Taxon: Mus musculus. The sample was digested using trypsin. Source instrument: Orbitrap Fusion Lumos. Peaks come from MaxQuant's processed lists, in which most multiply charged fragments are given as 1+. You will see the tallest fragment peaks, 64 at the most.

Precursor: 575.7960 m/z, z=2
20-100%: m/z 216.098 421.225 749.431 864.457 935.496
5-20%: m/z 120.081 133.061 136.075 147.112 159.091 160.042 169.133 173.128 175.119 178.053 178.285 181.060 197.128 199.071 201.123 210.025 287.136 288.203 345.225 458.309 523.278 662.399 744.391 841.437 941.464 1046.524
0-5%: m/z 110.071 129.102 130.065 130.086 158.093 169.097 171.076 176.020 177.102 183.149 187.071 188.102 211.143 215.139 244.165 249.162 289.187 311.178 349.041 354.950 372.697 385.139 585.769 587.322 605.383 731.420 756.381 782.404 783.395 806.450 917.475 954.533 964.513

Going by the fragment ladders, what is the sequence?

Precursor m/z = 575.7960, charge = 2+, neutral mass = 1149.577 Da.

y ladder from the C-terminus, baseline water + proton = 19.018:
y1 175.119: +156.101 = R
y2 288.203: +113.084 = L/I
y3 345.225: +57.022 = G
y4 458.309: +113.084 = L/I
y5 605.383: +147.074 = F
y6 662.399: +57.016 = G
y7 749.431: +87.032 = S
y8 864.457: +115.026 = D
y9 935.496: +71.039 = A
Spacing between the final y ion and MH+: 215.09 = a gap, perhaps N + T, or Q + S

Starting from a proton (1.007), the b series reads from the N-terminus:
b2 216.098: +215.091 = a gap, perhaps N + T, or Q + S
b3 287.136: +71.038 = A

Sequence with mass gaps: [215.091 Da]ADSGFLGLR. Each L may be isoleucine.

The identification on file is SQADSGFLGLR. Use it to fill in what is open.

215.091: SQ, 215.091 by calculation
Whole peptide: calculated 1149.578 Da, measured 1149.577.

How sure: 99%
Annotation: immonium F (120.08), y1-NH3 (158.09), y1 (175.12), internal AD (187.07), a2 (188.10), b2-NH3 (199.07), b2 (216.10), b3 (287.14), y2 (288.20), y3 (345.23), b4-NH3 (385.14), y4 (458.31), y10-H2O(2+) (523.28), y5 (605.38), y6 (662.40), y7-H2O (731.42), y7 (749.43), y8 (864.46), y9 (935.50), y10-NH3 (1046.52)